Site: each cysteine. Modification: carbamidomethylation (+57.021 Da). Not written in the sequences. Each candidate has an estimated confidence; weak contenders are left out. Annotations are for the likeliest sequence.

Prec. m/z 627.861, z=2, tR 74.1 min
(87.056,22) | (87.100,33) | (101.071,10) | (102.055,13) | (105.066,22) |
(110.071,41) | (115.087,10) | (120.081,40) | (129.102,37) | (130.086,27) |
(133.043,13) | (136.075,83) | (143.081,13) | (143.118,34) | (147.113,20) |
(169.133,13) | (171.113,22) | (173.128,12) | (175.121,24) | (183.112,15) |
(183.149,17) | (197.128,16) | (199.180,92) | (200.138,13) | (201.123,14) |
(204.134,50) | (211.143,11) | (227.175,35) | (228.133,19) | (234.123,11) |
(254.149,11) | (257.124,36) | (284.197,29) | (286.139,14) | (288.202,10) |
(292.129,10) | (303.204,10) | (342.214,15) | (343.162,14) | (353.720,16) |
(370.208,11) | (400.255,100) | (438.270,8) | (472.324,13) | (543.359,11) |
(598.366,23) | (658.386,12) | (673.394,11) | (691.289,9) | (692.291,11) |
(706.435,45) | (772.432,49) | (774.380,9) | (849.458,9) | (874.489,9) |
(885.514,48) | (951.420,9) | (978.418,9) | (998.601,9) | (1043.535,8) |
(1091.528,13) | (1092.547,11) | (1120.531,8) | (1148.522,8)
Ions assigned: immonium N = 87.056 | a2 = 115.087 | b2 = 143.081 | y1 = 175.121 | b3 = 257.124 | y2 = 288.202 | y3-NH3 = 342.214 | b4 = 370.208 | y4 = 472.324 | y5 = 543.359 | y6 = 658.386 | y7 = 772.432 | y8 = 885.514 | y9 = 998.601
Proposed sequence: AANLLNDALAIR
Match confidence: 0.99
PTMs: none | Monoisotopic mass: 1253.7092 Da | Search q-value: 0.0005 | Species: Homo sapiens | Observed mass: 1253.707 Da | Stretches of unproven order: L9-A10

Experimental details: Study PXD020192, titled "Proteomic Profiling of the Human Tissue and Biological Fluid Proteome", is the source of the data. Sample source (organism): Homo sapiens. Conditions of this sample: material: frontal cortex; clinical group: normal. The peptides result from digestion with trypsin. MS2 spectra: HCD, acquired on Q Exactive HF.